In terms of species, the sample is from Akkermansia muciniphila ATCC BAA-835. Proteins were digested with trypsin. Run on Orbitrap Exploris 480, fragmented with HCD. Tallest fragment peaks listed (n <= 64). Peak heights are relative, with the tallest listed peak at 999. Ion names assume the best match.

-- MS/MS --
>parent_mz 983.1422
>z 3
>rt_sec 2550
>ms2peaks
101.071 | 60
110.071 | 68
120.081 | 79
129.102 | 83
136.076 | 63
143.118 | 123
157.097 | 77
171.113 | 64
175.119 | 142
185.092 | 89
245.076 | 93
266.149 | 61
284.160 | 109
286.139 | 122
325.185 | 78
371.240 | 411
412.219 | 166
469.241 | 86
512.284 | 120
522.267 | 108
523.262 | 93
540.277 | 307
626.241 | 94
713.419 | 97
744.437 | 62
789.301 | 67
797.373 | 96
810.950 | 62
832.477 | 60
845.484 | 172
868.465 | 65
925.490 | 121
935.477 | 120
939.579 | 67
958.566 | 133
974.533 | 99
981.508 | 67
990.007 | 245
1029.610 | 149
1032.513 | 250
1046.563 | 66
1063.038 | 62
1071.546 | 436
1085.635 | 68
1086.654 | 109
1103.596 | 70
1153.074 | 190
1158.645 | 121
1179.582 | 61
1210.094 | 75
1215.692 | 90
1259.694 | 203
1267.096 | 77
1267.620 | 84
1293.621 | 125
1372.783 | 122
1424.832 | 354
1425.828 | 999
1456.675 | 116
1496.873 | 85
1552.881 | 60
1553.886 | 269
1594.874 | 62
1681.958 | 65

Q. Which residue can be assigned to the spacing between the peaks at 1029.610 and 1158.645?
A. A residue mass of 129.043, that of glutamate (E), matches the observed gap of 129.035.

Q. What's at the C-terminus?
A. Arginine, i.e. R.

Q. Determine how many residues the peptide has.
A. Residues: 25.

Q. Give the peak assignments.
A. {"101.071": "immonium Q", "120.081": "immonium F", "136.076": "immonium Y", "143.118": "a2", "171.113": "b2", "175.119": "y1", "286.139": "b3", "626.241": "b6-NH3", "744.437": "y6", "789.301": "b7-NH3", "810.950": "y14(2+)", "845.484": "y7", "868.465": "y15(2+)", "925.490": "y16(2+)", "958.566": "y8", "990.007": "y17(2+)", "1029.610": "y9", "1063.038": "y18-NH3(2+)", "1071.546": "y18(2+)", "1153.074": "y19(2+)", "1158.645": "y10", "1210.094": "y20(2+)", "1259.694": "y11", "1372.783": "y12"}

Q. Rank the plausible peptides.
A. GLDENNYYENDTFLTEALTQEALKR
Confidence in the match: 0.99
Another precursor seems to contribute: SPVQGAPLEFQLNLVPVR (2+), giving b2 185.092, b3 284.160, y3 371.240, b4 412.219, b5 469.241, b6 540.277, y12 1424.832, y14 1552.881